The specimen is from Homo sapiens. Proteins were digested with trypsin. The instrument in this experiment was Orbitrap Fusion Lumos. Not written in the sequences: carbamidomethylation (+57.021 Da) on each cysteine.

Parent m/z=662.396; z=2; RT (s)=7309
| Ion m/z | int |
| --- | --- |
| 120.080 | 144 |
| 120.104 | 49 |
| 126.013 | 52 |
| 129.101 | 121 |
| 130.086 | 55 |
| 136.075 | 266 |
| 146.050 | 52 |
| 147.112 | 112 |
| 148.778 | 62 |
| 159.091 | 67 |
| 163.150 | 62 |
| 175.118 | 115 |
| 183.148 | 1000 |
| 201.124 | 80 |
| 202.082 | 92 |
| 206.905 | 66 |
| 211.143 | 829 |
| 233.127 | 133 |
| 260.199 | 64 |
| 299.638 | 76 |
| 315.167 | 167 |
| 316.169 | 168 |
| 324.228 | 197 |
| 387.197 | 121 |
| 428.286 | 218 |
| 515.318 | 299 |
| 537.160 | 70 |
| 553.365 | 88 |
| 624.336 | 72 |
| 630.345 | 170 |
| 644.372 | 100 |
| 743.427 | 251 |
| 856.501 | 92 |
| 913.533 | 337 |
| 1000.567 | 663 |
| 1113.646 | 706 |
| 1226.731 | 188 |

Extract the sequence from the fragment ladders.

In neutral form, the 2+ precursor at m/z 662.396 has a mass of 1322.777 Da.

Stepping through the y ions from the C-terminus, beginning from water plus a proton (19.018):
y1 147.112: +128.094 = K
y2 260.199: +113.087 = L/I
y4 428.286: +168.087 = a gap that may be A + P (this step gives no order)
y5 515.318: +87.032 = S
y6 630.345: +115.027 = D
y7 743.427: +113.082 = L/I
y9 913.533: +170.106 = a gap that may be A + V, or G + L/I (this step gives no order)
y10 1000.567: +87.034 = S
y11 1113.646: +113.079 = L/I
y12 1226.731: +113.085 = L/I
Subtract the last y ion from the whole peptide (MH+): 97.05 = P

b-ion ladder, read starting at the N-terminus, from a single proton (1.007):
b2 211.143: +210.136 = a gap that may be L/I + P (this step gives no order)
b3 324.228: +113.085 = L/I

What the steps support is PLLS<gap 170.106>LDS<gap 168.087>LK; they leave the rest open. Any L could be I.

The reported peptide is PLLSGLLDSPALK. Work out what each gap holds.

170.106 = GL (calculated 170.106)
168.087 = PA (calculated 168.090)
The whole peptide comes to 1322.781 Da, against 1322.777 measured.

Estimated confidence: 0.99
Interpreted peaks: a2 at 183.148 | b2 at 211.143 | y11 at 1113.646 | y10 at 1000.567 | y9 at 913.533 | y5 at 515.318 | y7 at 743.427 | y4 at 428.286 | b3 at 324.228 | y12 at 1226.731 | y6 at 630.345 | y1-18 at 129.101 | y1 at 147.112 | int(LS) at 201.124 | y2 at 260.199 | y1-17 at 130.086